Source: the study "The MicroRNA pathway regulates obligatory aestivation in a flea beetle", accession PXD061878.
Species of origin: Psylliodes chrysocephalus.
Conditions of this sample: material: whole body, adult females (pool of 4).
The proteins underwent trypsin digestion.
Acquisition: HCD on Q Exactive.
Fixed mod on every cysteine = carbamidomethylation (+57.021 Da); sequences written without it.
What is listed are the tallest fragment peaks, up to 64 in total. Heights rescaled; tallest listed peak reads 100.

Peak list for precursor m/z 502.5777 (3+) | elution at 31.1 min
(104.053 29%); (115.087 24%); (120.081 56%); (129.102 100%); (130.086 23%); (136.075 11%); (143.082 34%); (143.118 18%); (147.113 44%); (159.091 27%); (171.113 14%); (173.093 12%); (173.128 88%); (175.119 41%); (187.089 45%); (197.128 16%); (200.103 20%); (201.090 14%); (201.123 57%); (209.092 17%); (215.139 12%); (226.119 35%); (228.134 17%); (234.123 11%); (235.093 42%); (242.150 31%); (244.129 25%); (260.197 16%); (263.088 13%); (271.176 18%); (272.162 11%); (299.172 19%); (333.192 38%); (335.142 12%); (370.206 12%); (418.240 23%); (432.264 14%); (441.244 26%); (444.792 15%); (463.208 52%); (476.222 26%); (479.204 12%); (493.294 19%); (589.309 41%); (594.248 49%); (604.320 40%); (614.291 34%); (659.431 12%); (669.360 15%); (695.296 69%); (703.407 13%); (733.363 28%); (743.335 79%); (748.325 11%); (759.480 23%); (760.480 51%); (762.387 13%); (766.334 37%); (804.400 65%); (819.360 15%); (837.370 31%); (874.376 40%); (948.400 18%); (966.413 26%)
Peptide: AAVAGAVEAATMQCR
Conf.: near certain, 99%
Modified residues: only the fixed ones | Formula: C60H104N20O21S2 | Monoisotopic mass: 1504.7126 Da | Bond coverage: 11 of 14 | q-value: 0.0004 | Protein's organism: Psylliodes chrysocephalus | Precursor neutral mass: 1504.711 Da
Peak labels:
(104.053 29%) imm. M; (115.087 24%) a2; (120.081 56%) ?; (129.102 100%) ?; (130.086 23%) ?; (136.075 11%) ?; (143.082 34%) b2; (143.118 18%) ?; (147.113 44%) ?; (159.091 27%) ?; (171.113 14%) ?; (173.093 12%) ?; (173.128 88%) ?; (175.119 41%) y1; (187.089 45%) ?; (197.128 16%) ?; (200.103 20%) internal AGA; (201.090 14%) ?; (201.123 57%) ?; (209.092 17%) ?; (215.139 12%) ?; (226.119 35%) internal AAT-H2O; (228.134 17%) internal VAG; (234.123 11%) ?; (235.093 42%) ?; (242.150 31%) b3; (244.129 25%) internal AAT; (260.197 16%) ?; (263.088 13%) ?; (271.176 18%) ?; (272.162 11%) ?; (299.172 19%) internal AVAG; (333.192 38%) ?; (335.142 12%) ?; (370.206 12%) b5; (418.240 23%) ?; (432.264 14%) ?; (441.244 26%) b6; (444.792 15%) ?; (463.208 52%) y3; (476.222 26%) ?; (479.204 12%) ?; (493.294 19%) ?; (589.309 41%) ?; (594.248 49%) y4; (604.320 40%) ?; (614.291 34%) ?; (659.431 12%) ?; (669.360 15%) b8; (695.296 69%) y5; (703.407 13%) ?; (733.363 28%) ?; (743.335 79%) ?; (748.325 11%) y6-H2O; (759.480 23%) ?; (760.480 51%) ?; (762.387 13%) ?; (766.334 37%) y6; (804.400 65%) ?; (819.360 15%) y7-H2O; (837.370 31%) y7; (874.376 40%) ?; (948.400 18%) y8-H2O; (966.413 26%) y8